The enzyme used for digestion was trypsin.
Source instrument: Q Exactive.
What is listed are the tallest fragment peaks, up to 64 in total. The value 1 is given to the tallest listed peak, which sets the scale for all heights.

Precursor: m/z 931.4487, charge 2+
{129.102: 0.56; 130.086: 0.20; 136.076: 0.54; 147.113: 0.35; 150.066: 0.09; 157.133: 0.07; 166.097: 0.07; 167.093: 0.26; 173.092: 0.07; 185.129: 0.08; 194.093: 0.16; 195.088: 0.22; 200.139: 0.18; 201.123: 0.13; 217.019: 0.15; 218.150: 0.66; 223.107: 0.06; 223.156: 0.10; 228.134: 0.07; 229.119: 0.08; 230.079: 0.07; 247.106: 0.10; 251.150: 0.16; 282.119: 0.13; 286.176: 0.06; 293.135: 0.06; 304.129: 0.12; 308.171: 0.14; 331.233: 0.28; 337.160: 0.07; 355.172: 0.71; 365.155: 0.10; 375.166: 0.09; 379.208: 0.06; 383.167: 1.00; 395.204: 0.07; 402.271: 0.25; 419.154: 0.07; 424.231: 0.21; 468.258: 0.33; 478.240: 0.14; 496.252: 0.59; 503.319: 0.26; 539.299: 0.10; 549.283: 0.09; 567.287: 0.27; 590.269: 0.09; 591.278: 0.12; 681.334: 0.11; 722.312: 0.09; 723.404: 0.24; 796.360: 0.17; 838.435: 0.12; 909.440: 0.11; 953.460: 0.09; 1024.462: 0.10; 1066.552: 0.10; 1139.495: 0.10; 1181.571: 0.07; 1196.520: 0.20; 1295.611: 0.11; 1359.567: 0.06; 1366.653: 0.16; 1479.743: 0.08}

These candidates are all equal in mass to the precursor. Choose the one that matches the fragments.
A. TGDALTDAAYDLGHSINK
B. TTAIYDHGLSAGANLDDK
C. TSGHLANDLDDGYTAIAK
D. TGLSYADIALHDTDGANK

TSGHLANDLDDGYTAIAK, labeled C.

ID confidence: confident
Annotation: 129.102 y1-H2O | 130.086 y1-NH3 | 136.076 Y immonium | 147.113 y1 | 157.133 int LA-CO | 167.093 int GH-CO | 173.092 int TA | 185.129 int LA | 195.088 int GH | 200.139 y2-H2O | 201.123 y2-NH3 | 218.150 y2 | 223.156 int HL-CO | 229.119 int DL | 230.079 int ND | 251.150 int HL | 282.119 int SGH | 286.176 int TAI | 308.171 int GHL | 331.233 y3 | 355.172 a4 | 365.155 b4-H2O | 379.208 int GHLA | 383.167 b4 | 395.204 int SGHL | 402.271 y4 | 468.258 a5 | 478.240 b5-H2O | 496.252 b5 | 503.319 y5 | 549.283 b6-H2O | 567.287 b6 | 681.334 b7 | 722.312 b14-NH3(2+) | 723.404 y7 | 796.360 b8 | 838.435 y8 | 909.440 b9 | 953.460 y9 | 1024.462 b10 | 1066.552 y10 | 1139.495 b11 | 1181.571 y11 | 1196.520 b12 | 1295.611 y12 | 1359.567 b13 | 1366.653 y13 | 1479.743 y14